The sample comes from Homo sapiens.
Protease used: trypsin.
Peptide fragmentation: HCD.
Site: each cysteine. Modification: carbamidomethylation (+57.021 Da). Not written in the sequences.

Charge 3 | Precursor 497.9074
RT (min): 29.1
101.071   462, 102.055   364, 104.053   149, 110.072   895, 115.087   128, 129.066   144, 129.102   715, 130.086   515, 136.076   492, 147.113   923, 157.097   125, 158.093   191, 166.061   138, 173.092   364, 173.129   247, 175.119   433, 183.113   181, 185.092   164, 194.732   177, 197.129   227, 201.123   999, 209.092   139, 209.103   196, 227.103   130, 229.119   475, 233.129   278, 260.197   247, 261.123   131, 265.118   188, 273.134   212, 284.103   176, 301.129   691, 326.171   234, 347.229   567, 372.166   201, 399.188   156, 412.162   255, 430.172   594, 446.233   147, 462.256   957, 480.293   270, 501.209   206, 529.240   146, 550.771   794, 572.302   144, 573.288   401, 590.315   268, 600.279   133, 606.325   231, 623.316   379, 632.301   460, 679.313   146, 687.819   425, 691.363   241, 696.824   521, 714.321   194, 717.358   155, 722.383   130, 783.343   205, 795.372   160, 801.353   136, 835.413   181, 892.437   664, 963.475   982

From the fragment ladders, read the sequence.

From precursor m/z 497.9074 and charge 3+, the neutral mass comes to 1490.700 Da.

The y ions, taken from the C-terminus, build up from water plus a proton (19.018):
y1 147.113: +128.095 = K
y2 260.197: +113.084 = L/I
y3 347.229: +87.032 = S
y4 462.256: +115.027 = possibly D
y5 590.315: +128.059 = Q
y6 691.363: +101.048 = T
y8 835.413: +144.050 = a mass that would fit G + S
y9 892.437: +57.024 = G
y10 963.475: +71.038 = A
Difference between MH+ and the last y ion: 528.23 = an unresolved gap

The b ladder begins at 1.007 (a proton) and is read from the N-terminus:
b2 229.119: +228.112 = a mass that would fit D + L/I, or E + V, or M + P
b4 529.240: +300.121 = a mass that would fit H + Y, or N + W
b5 600.279: +71.039 = A
b? 714.321: +114.042 = possibly N, or G + G
b? 801.353: +87.032 = S

From b 714.321, y 835.413 and the neutral mass: 57.02 = G

Reading, N- to C-terminus: [228.112 Da][300.121 Da]AGGSTQ[115.027 Da]SLK (unresolved stretches are given as masses). Each L may be isoleucine.

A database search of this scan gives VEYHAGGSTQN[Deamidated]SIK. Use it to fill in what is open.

VE accounts for the 228.112 gap (calc. 228.111).
YH accounts for the 300.121 gap (calc. 300.122).
N[Deamidated] accounts for the 115.027 gap (calc. 115.027).
Peptide mass: 1490.700 Da (calculated).

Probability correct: 0.99
Interpreted peaks: 101.07 [Q immonium]; 102.06 [E immonium]; 110.07 [H immonium]; 129.07 [AG internal]; 129.10 [y1-H2O]; 130.09 [y1-NH3]; 136.08 [Y immonium]; 147.11 [y1]; 201.12 [a2]; 209.10 [HA internal]; 229.12 [b2]; 260.20 [y2]; 273.13 [YH-CO internal]; 301.13 [YH internal]; 347.23 [y3]; 372.17 [YHA internal]; 412.16 [EYH-H2O internal]; 430.17 [EYH internal]; 462.26 [y4]; 501.21 [EYHA internal]; 529.24 [b4]; 550.77 [y11 2+]; 572.30 [y5-H2O]; 573.29 [y5-NH3]; 590.32 [y5]; 600.28 [b5]; 632.30 [y12 2+]; 687.82 [y13-H2O 2+]; 691.36 [y6]; 696.82 [y13 2+]; 714.32 [b7]; 783.34 [b8-H2O]; 801.35 [b8]; 835.41 [y8]; 892.44 [y9]; 963.48 [y10]